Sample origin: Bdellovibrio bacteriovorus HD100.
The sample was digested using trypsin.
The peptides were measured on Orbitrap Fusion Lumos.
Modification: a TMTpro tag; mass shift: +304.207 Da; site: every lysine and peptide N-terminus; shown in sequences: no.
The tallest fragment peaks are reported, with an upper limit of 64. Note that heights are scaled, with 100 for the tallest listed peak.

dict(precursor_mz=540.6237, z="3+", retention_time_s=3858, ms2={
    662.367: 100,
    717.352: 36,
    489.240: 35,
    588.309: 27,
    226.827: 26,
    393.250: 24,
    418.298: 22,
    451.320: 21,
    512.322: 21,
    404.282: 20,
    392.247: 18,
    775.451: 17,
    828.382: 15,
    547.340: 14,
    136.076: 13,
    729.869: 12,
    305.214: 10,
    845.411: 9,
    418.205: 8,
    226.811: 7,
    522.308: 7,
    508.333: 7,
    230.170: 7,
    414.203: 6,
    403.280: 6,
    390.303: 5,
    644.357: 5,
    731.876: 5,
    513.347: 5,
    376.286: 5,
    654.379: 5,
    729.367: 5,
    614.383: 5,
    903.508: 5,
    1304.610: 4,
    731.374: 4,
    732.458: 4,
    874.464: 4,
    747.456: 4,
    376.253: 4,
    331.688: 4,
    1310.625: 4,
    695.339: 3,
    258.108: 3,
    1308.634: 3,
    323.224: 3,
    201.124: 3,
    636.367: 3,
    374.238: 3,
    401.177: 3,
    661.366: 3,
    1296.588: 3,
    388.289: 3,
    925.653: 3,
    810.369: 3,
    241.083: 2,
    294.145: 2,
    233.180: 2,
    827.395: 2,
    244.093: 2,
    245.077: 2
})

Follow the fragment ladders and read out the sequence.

Neutral mass 1618.849 Da (precursor m/z 540.6237, 3+).

From a start of water plus a proton (19.018), the y ions read from the C-terminal end:
y? 418.205: +399.187 = a gap, not read here
y? 489.240: +71.035 = A
y? 588.309: +99.069 = V
y? 717.352: +129.043 = E
y? 845.411: +128.059 = Q
Gap between the last y ion and the whole peptide (MH+): 774.45 = a gap, not read here

b series, read from the N-terminus, starting from a proton (1.007):
b1 418.298: +417.291 = L/I with the terminal +304.21
b2 547.340: +129.042 = E
b3 662.367: +115.027 = D
b4 775.451: +113.084 = L/I
b5 903.508: +128.057 = Q

So far the sequence reads LEDLQEVA{399.187}, with masses in place of the unread parts. Mass does not tell L from I, so L stands for either.

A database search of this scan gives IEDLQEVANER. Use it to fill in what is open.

The gap of 399.187 is NER, calculated 399.187.
Whole peptide: calculated 1618.849 Da, measured 1618.849.

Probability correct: 99%
Ion assignments: 418.205 = y3, 489.240 = y4, 588.309 = y5, 717.352 = y6, 845.411 = y7, 418.298 = b1, 547.340 = b2, 662.367 = b3, 775.451 = b4, 903.508 = b5, 401.177 = y3-NH3, 827.395 = y7-H2O, 828.382 = y7-NH3, 414.203 = y7-H2O^2, 644.357 = b3-H2O, 390.303 = a1, 747.456 = a4, 244.093 = NE internal, 245.077 = ED internal, 258.108 = QE internal, 305.214 = intact tag